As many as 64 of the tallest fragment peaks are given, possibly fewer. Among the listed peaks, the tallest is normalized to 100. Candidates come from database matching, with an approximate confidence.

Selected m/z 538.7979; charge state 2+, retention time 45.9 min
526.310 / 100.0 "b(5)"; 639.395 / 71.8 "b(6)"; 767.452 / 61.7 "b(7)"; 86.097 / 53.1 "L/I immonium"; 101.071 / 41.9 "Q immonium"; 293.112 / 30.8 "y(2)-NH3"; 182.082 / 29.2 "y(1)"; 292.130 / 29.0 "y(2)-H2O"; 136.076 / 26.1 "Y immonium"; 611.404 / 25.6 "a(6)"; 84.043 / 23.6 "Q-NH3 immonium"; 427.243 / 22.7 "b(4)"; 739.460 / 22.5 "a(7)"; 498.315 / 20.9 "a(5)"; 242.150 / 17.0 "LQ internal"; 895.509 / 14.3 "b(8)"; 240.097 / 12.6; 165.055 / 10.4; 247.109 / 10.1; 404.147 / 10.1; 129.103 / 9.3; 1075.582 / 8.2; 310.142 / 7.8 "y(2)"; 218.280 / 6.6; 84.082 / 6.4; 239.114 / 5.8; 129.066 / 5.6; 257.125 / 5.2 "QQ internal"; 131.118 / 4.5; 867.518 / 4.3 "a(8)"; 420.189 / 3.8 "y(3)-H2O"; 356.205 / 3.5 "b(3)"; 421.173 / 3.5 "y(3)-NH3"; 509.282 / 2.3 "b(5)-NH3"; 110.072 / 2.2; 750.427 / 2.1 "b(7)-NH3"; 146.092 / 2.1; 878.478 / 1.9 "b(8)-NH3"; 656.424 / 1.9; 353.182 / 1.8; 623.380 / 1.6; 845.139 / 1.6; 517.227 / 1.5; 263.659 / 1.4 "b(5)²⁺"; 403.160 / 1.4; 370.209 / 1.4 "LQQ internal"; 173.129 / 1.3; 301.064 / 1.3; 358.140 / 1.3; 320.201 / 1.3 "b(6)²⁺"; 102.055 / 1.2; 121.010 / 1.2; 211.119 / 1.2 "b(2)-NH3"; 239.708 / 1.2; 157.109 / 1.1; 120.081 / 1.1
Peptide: RAQAVLQQY (confident)
Modified residues: none | Chemical formula: C47H77N15O14 | Explained intensity: 85% | Bonds covered: 6 of 8 | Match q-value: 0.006 | Protein match: Vacuolar protein sorting-associated protein 51 homolog (VPS51, Q9UID3) | Species: Homo sapiens | Measured neutral mass: 1075.581 Da

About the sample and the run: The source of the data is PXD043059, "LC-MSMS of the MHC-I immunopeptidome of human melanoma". The sample under study is from Homo sapiens. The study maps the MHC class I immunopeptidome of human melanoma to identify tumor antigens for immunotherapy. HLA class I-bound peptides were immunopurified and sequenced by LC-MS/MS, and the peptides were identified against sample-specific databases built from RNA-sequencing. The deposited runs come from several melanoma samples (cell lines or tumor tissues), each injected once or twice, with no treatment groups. Sample conditions: extract: MHC class I immunoprecipitated peptides. Protease: none. The mass spectrometer used for acquisition was orbitrap.